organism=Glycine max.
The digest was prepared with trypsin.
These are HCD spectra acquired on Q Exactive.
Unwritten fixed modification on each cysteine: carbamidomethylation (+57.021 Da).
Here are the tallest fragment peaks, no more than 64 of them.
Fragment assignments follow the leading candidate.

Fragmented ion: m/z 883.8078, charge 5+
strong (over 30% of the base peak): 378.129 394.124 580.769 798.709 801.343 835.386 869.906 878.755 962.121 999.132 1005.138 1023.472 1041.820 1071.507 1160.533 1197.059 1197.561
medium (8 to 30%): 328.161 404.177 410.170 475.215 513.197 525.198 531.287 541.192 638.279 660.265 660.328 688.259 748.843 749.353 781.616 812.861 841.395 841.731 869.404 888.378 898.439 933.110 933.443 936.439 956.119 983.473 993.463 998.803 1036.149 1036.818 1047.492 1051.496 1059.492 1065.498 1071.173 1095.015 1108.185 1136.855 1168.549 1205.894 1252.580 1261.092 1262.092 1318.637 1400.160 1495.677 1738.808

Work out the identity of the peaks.
531.287 y(4); 660.328 y(5); 936.439 y(7); 1023.472 y(8); 1160.533 y(9); 580.769 y(9)++; 1495.677 y(12); 812.861 y(13)++; 869.404 y(14)++; 1051.496 y(17)++; 1095.015 y(18)++; 1168.549 y(19)++; 1197.059 y(20)++; 1261.092 y(21)++; 878.755 y(22)+++; 933.110 y(23)+++; 962.121 y(24)+++; 1047.492 y(26)+++; 1071.173 y(27)+++; 394.124 b(3); 541.192 b(4); 688.259 b(5); 801.343 b(6); 888.378 b(7); 513.197 a(4); 660.265 a(5); 328.161 int. QAQ; 378.129 int. DDF; 404.177 int. SSTQ; 410.170 int. DFF; 525.198 int. DDFF; 933.443 y(23)+++ 13C; 1197.561 y(20)++ 13C

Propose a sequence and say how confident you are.
YDDFFLSSTQAQQSYLQGFSHNILETSFHSEFEEINR
Confidence in the match: 99%

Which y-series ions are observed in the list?
y4, y5, y7, y8, y9, y12, y13, y14, y17, y18, y19, y20, y21, y22, y23, y24, y26 and y27.

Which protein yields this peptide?
Beta-conglycinin beta subunit 1 (CG-4, P25974), residues 158 to 194 (shared; other genes: 3).

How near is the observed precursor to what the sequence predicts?
Expected m/z 883.8091; deviation -1.5 ppm.

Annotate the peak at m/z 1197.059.
For m/z 1197.059, the assignment is y(20)++: the last 20 residues (GFSHNILETSFHSEFEEINR), charge 2+.